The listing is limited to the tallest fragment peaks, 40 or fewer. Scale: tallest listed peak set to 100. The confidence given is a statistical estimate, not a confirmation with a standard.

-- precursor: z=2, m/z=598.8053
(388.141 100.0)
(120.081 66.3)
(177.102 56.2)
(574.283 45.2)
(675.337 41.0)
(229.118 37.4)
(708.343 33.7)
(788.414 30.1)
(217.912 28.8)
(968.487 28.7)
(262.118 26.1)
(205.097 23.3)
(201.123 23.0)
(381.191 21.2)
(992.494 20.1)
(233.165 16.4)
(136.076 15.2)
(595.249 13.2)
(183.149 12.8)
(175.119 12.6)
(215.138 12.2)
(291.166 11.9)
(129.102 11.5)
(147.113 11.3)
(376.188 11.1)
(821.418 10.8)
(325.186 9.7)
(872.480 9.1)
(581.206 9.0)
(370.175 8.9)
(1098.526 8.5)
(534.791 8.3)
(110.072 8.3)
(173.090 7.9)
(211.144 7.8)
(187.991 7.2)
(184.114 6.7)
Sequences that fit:
#1 VEFILEQM[+31.9898]R | fairly high, 85%
Mods: dioxidation on M8
Chemical formula: C52H85N13O17S
Mass error: +4.5 ppm
Explained intensity: 25%
Backbone bonds with an ion: 4 of 8
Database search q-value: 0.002
Protein match: 26S proteasome non-ATPase regulatory subunit 12 (PSMD12, O00232)
Position in protein: 183-191
Taxon: Homo sapiens
Order not fixed by the main ion series: V1-E2, E6-M8
Explained peaks:
imm F 120.081
y1 175.119
a2 201.123
b2 229.118
b3 376.188
y4 595.249
y6 821.418
y7 968.487

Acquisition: This sample is of Homo sapiens origin. Peptides were generated by digestion with trypsin. MS/MS on Q Exactive, fragmentation by HCD.